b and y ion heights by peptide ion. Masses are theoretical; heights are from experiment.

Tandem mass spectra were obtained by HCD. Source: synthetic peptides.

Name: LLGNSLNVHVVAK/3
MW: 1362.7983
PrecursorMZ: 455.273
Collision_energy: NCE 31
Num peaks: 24
147.11 43 y1
218.15 67 y2
227.18 43 b2
277.18 3 y5++
284.20 3 b3
317.22 47 y3
326.71 2 y6++
383.73 12 y7++
398.24 2 b4
416.29 36 y4
440.27 19 y8++
483.79 37 y9++
485.27 2 b5
524.30 2 b10++
540.81 16 y10++
553.35 70 y5
569.32 38 y11++
625.86 10 y12++
652.41 40 y6
766.46 100 y7
879.54 36 y8
966.57 37 y9
1080.62 3 y10
1137.64 5 y11

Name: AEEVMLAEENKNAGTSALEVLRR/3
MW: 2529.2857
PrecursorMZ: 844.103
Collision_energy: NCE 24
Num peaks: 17
175.12 10 y1
201.09 22 b2
330.13 33 b3
429.20 41 b4
560.24 15 b5
673.32 14 b6
744.36 5 b7
764.93 7 y14++
829.45 28 y15++
893.97 47 y16++
929.49 100 y17++
986.03 69 y18++
1051.55 85 y19++
1101.09 15 y20++
1116.49 16 b10
1165.61 16 y21++
1178.59 5 b22++

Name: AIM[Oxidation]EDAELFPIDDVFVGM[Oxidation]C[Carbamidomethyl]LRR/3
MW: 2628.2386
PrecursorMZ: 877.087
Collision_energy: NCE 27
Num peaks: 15
185.13 21 b2
332.16 22 b3
576.23 16 b5
577.30 14 y9++
634.82 9 y10++
776.31 12 b7
797.40 86 y13++
870.93 100 y14++
889.40 12 b8
927.47 65 y15++
991.99 52 y16++
1027.51 56 y17++
1085.03 38 y18++
1149.55 56 y19++
1223.07 18 y20++

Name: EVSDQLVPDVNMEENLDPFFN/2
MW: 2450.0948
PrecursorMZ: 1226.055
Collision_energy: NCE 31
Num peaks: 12
133.06 10 y1
229.12 12 b2
280.13 46 y2
427.20 11 y3
431.18 5 b4
524.25 100 y4
559.24 18 b5
639.28 19 y5
672.32 80 b6
771.39 34 b7
983.47 5 b9
1680.72 14 y14

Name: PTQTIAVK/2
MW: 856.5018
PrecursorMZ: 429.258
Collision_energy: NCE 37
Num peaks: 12
147.11 100 y1
199.11 33 b2
246.18 38 y2
317.22 70 y3
327.17 28 b3
428.21 37 b4
430.30 22 y4
531.35 33 y5
541.30 11 b5
612.34 6 b6
659.41 26 y6
760.46 61 y7